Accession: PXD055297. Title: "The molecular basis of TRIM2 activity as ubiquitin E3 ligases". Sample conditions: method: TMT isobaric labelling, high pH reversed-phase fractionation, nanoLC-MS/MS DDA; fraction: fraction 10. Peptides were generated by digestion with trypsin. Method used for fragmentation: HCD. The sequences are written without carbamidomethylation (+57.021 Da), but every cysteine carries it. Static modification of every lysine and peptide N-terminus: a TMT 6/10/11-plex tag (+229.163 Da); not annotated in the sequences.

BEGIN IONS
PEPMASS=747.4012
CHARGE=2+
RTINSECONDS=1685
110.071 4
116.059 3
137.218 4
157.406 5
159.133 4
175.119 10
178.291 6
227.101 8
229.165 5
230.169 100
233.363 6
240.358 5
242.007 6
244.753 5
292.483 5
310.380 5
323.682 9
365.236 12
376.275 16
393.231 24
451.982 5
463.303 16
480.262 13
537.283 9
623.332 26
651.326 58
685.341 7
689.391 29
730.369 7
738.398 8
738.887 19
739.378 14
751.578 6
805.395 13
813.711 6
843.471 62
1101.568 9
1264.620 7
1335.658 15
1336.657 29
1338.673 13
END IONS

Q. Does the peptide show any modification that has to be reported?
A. The answer is no.

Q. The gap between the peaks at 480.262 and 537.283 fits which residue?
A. The gap is 57.021, which matches glycine (G), residue mass 57.021.

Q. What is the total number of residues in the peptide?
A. It has 10 residues.

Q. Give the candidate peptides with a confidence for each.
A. YSGNPGPESK
Est. probability: 0.99
Next best: none

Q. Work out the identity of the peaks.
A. 230.17 is cleaved tag | 843.47 is y6 | 651.33 is b4 | 689.39 is y4 | 623.33 is a4 | 393.23 is b1 | 738.89 is precursor-NH3^2 | 376.28 is y1 | 463.30 is y2 | 805.40 is b6 | 480.26 is b2 | 365.24 is a1 | 1101.57 is y9 | 537.28 is b3 | 738.40 is precursor-H2O^2 | 227.10 is internal-PE | 730.37 is b5-H2O

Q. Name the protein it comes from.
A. MPN domain-containing protein (MPND, Q8N594, Homo sapiens), residues 392 to 401 (other genes whose proteins hold it: 1).

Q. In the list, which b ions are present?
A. b1, b2, b3, b4 and b6.